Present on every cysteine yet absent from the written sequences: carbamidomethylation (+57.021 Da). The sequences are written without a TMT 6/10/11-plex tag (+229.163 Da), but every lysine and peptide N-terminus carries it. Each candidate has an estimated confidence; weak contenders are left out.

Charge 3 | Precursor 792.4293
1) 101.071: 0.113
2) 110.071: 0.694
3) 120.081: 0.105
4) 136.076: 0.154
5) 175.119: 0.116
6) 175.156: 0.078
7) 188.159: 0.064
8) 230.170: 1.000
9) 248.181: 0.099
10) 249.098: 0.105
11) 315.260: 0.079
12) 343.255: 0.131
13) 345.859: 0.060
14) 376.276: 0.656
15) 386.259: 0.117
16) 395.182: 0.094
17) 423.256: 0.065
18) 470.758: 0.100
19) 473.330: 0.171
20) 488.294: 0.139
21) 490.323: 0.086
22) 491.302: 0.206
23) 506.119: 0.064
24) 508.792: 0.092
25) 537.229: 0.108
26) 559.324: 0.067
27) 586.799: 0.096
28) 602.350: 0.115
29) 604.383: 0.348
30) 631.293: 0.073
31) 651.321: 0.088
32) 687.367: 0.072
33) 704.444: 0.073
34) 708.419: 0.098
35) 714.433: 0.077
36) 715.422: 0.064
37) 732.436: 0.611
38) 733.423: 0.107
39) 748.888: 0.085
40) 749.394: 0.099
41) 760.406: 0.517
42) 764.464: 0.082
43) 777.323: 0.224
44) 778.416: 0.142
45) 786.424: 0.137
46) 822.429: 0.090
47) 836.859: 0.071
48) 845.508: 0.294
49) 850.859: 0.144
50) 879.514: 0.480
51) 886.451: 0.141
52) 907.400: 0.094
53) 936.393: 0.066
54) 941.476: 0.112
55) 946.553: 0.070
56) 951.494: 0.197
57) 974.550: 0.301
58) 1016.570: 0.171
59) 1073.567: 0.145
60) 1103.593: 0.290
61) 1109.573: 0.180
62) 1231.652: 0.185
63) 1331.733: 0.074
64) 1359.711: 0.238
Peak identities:
mz,ion
101.071,immonium Q
110.071,immonium H
120.081,immonium F
230.170,intact tag
315.260,a1
343.255,b1
376.276,y1
490.323,b2
491.302,y2
508.792,y6^2+
604.383,y3
714.433,y4-H2O
715.422,y4-NH3
748.888,b10^2+
749.394,b10^2+ 13C
786.424,parent-H2O^3+
822.429,b11^2+
845.508,b5
879.514,y5
886.451,b12^2+
946.553,a6
974.550,b6
1016.570,y6
1103.593,b7
1231.652,b8
1359.711,b9
Best candidate: LFNQLEEQQHFQIDK
ID confidence: very high
Modifications: only the fixed ones
Elemental formula: C102[13C]8H169N25[15N]2O31
Intensity explained: 56%
Bonds covered: 12 of 14
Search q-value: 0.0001
Protein match: Threonine synthase N-terminal domain-containing protein (THNSL1, A0ABI7YCG1)

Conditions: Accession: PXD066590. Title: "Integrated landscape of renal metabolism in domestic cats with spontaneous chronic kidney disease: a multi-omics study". Species of origin: Felis catus. Recorded for this sample: material: kidney medulla. Enzymatic digestion was performed using trypsin. MS used: Orbitrap Fusion Lumos.